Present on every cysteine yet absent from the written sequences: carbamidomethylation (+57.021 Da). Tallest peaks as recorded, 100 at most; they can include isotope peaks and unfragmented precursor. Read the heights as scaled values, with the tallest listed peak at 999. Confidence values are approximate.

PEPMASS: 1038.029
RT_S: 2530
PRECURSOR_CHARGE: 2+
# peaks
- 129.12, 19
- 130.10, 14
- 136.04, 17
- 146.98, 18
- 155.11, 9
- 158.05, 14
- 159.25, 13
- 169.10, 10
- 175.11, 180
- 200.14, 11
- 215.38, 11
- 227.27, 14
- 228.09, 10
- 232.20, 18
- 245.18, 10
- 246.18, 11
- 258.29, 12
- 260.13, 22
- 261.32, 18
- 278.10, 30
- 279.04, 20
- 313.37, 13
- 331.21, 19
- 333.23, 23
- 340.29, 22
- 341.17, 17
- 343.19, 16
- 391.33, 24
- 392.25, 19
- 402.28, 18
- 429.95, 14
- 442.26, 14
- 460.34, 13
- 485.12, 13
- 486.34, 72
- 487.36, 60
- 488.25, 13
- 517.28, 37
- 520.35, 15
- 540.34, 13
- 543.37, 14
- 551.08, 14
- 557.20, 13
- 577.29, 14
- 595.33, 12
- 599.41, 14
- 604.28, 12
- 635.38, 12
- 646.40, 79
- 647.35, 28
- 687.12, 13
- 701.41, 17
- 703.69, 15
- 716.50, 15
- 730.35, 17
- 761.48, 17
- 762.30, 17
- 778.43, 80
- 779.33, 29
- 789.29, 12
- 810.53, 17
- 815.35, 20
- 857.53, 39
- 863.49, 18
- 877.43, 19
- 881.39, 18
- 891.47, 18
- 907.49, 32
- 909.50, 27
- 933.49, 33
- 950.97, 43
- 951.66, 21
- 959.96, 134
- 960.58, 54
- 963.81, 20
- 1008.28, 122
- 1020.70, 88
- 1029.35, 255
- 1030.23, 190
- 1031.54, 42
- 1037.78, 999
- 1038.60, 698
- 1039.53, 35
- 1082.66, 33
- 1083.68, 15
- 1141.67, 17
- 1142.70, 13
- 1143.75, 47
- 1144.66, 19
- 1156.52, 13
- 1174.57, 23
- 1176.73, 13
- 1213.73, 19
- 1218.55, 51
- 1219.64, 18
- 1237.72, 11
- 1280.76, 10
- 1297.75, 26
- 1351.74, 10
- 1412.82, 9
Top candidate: YLTREDVPEDIVANERR
How sure: confident
Lower-ranked matches: none
Monoisotopic mass: 2074.0443 Da; Intensity explained: 22%; Cleavages seen: 6 of 16; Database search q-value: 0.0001; Source protein: Elongation factor Ts (tsf, A0QVB9); Position in protein: 191-207; Species: Mycolicibacterium smegmatis; Measured neutral mass: 2074.043 Da; Stretches of unproven order: Y1-D6, P8-D10, I11-N14
What each peak is: 175.11 (y1); 331.21 (y2); 460.34 (y3); 857.53 (y7); 1297.75 (y11); 778.43 (b6); 877.43 (b7); 1218.55 (b10); 950.97 (b16^2); 158.05 (y1-NH3); 442.26 (y3-H2O); 557.20 (y4-NH3); 1280.76 (y11-NH3); 260.13 (b2-NH3); 517.28 (b4-NH3); 646.40 (b5-NH3); 761.48 (b6-NH3); 635.38 (a5); 1029.35 (precursor-H2O^2); 647.35 (b5-NH3 M+1); 779.33 (b6 M+1); 1219.64 (b10 M+1)

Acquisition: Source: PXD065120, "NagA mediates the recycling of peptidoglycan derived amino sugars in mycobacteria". Taxon: Mycolicibacterium smegmatis. Conditions of this sample: material: whole cells; medium: Middlebrook 7H9; time: mid-exponential phase (OD600 0.8); genotype: wild type. Proteolysis was carried out with trypsin. The peptides were measured on Orbitrap Fusion. MS2 resolution: low (0.5 m/z tolerance).